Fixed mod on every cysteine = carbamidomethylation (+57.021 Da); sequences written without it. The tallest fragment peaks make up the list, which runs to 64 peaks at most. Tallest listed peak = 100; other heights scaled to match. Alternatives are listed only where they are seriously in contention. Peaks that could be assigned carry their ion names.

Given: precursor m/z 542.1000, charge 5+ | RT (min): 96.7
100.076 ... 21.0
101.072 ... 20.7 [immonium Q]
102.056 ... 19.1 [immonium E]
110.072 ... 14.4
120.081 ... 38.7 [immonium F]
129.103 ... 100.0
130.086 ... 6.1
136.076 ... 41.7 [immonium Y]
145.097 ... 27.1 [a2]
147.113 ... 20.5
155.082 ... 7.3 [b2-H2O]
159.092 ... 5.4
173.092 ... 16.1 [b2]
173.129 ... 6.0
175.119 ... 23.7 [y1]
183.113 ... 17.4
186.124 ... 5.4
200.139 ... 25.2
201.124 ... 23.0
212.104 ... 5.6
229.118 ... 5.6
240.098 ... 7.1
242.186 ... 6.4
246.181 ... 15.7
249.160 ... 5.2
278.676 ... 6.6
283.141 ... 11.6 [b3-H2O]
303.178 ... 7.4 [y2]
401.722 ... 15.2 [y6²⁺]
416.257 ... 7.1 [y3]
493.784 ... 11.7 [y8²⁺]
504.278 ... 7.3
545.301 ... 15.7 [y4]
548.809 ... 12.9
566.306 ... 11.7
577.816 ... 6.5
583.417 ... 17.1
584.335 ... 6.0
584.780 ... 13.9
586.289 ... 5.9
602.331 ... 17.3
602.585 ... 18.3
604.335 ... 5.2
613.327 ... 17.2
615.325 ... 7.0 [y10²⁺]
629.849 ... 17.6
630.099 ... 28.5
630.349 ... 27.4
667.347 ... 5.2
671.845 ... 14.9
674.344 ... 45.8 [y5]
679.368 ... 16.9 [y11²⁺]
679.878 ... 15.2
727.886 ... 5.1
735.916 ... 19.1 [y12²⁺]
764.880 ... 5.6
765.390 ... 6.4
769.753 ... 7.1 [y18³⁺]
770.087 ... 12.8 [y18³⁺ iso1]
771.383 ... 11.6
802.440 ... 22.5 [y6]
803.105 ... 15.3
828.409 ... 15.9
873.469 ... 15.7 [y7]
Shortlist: {"ATQVFREQYILKQDLAKEEIQR": 0.99}
Mods: none; Formula: C120H196N34O37; Share of listed intensity explained: 40%; Cleavages seen: 13 of 21; Taxon: Homo sapiens; Observed mass: 2705.464 Da

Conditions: Source organism: Homo sapiens. Experimental condition: material: peripheral blood mononuclear cells; treatment: inflammatory stimulation plus dexamethasone; extract: nuclear proteins; method: Q Exactive LC-MS/MS. Digestion protease: trypsin. The peptide ions were fragmented by HCD.